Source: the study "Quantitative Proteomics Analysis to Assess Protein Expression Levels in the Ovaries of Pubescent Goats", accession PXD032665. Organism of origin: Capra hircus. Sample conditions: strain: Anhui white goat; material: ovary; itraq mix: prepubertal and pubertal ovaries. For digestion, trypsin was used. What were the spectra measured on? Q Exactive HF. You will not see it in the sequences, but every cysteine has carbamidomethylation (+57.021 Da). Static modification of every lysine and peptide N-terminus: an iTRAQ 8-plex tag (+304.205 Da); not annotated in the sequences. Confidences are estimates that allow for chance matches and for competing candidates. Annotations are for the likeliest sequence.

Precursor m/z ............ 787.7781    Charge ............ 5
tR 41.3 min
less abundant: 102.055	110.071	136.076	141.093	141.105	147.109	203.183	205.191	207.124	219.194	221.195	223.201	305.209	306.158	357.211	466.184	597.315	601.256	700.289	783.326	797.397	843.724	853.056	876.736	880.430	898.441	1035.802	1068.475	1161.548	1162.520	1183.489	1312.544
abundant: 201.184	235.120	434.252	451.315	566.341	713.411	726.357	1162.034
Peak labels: y1 +K (451.315); y2 +D (566.341); y3 +F (713.411); y3^2 (357.211); b1 +E (434.252); b2 +Y (597.315); b3 +E (726.357); b4 +A (797.397); b5 +T (898.441); b14^2 (1162.034); b16^3 +PH (853.056); b17^3 +A (876.736); b5-H2O (880.430); PHAC internal (466.184); immonium E (102.055); immonium H (110.071); immonium Y (136.076); intact tag (305.209)
Best match: EYEATLEDCCAKEDPHACYATVFDK
Match probability: 0.90
PTMs: only the fixed ones | Elemental formula: C149[13C]21H260N41[15N]3O56S3 | Monoisotopic mass: 3933.8628 Da | Cleavages seen: 11 of 24 | Order taken from the database: L6-D14, P15-H16, C18-V22